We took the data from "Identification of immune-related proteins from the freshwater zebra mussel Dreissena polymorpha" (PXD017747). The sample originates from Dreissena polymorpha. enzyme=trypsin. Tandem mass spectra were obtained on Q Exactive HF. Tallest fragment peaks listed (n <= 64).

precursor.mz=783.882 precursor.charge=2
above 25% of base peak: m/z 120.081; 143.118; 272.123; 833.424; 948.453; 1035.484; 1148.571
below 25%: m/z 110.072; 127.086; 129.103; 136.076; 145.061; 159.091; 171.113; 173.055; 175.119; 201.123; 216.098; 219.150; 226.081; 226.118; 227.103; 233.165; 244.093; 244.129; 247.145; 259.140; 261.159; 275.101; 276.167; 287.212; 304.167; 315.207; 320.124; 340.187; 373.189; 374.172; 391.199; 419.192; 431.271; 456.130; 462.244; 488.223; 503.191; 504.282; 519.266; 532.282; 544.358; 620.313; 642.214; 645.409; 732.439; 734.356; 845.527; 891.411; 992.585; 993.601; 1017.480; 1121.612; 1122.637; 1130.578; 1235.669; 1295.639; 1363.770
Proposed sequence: DGVFLSDVNTGWTR (prob. 0.99)
Mods: none
Chemical formula: C69H103N19O23
Measured neutral mass: 1565.749 Da
Order taken from the database: D1-G2
Assigned peaks: 175.119 = y1+ | 276.167 = y2+ | 462.244 = y3+ | 519.266 = y4+ | 620.313 = y5+ | 734.356 = y6+ | 833.424 = y7+ | 948.453 = y8+ | 1035.484 = y9+ | 1148.571 = y10+ | 1295.639 = y11+ | 173.055 = b2+ | 272.123 = b3+ | 419.192 = b4+ | 532.282 = b5+ | 259.140 = y2-NH3+ | 1017.480 = y9-H2O+ | 145.061 = a2+ | 244.129 = a3+ | 391.199 = a4+ | 504.282 = a5+ | 201.123 = int LS | 216.098 = int NT | 219.150 = int VF-CO | 233.165 = int FL-CO | 247.145 = int VF | 261.159 = int FL | 304.167 = int GVF | 120.081 = immonium F | 159.091 = immonium W